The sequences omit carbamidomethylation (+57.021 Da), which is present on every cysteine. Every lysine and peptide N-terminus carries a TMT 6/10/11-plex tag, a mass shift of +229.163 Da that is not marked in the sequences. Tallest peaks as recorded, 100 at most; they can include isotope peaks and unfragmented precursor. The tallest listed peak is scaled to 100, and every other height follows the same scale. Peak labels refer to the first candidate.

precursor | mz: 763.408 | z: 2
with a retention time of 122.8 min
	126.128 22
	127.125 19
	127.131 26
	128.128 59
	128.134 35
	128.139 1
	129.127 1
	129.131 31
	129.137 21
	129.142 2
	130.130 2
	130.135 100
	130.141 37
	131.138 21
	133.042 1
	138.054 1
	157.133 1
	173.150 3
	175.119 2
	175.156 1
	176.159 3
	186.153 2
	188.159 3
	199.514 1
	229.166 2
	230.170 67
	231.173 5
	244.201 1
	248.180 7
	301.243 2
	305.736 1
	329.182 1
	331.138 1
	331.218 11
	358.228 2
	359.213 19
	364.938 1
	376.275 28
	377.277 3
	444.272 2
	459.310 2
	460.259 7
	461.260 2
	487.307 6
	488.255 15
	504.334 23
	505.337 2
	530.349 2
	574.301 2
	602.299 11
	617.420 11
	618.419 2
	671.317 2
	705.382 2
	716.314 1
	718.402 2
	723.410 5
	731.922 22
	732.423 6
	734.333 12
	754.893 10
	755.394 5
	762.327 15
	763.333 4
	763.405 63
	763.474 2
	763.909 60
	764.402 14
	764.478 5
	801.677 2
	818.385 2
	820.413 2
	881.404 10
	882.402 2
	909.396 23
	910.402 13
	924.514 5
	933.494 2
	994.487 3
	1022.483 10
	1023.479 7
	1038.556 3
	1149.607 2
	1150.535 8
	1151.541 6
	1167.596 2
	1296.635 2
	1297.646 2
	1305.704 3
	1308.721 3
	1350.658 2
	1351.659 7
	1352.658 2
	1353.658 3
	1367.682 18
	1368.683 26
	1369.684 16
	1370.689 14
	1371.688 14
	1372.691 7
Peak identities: y1+ +K at 376.275, y2+ +Q at 504.334, y3+ +I at 617.420, y5+ +CF at 924.514, y6+ +N at 1038.556, y7+ +E at 1167.596, b1+ +E at 359.213, b2+ +E at 488.255, b3+ +N at 602.299, b5+ +CF at 909.396, b6+ +I at 1022.483, b7+ +Q at 1150.535, y2-NH3+ at 487.307, a1+ at 331.218, a2+ at 460.259, a3+ at 574.301, a5+ at 881.404, a6+ at 994.487, precursor-NH3++ at 754.893, precursor++ at 763.405, immonium C(cam) at 133.042, tag ion at 230.170, tag reporter at 126.128, tag reporter at 127.125, tag reporter at 127.131, tag reporter at 128.128, tag reporter at 128.134, tag reporter at 128.139, tag reporter at 129.127, tag reporter at 129.131, tag reporter at 129.137, tag reporter at 129.142, tag reporter at 130.130, tag reporter at 130.135, tag reporter at 130.141, tag reporter at 131.138, tag ion isotope at 231.173, y1+ isotope at 377.277, a2+ isotope at 461.260, y2+ isotope at 505.337, y3+ isotope at 618.419, precursor-NH3++ isotope at 755.394, precursor++ isotope at 763.909, a5+ isotope at 882.402, b5+ isotope at 910.402, b6+ isotope at 1023.479, b7+ isotope at 1151.541
Sequences that fit:
1. EENCFIQK	0.98
Modified residues: only the fixed ones; Intensity explained: 76%; Taxon: Homo sapiens; Measured neutral mass: 1524.801 Da; Termini: one end was not made by the enzyme; Residues the ladder does not order: C4-F5

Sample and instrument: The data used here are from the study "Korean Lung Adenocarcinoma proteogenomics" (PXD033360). Taxon: Homo sapiens. Sample details: material: lung tissue; clinical group: never-smoker lung adenocarcinoma without EGFR or ALK alteration; extract: tryptic peptides, high-pH reversed-phase fraction, global proteome; fraction: 7. The proteins had been digested by trypsin. Acquisition details: instrument Q Exactive, fragmentation HCD.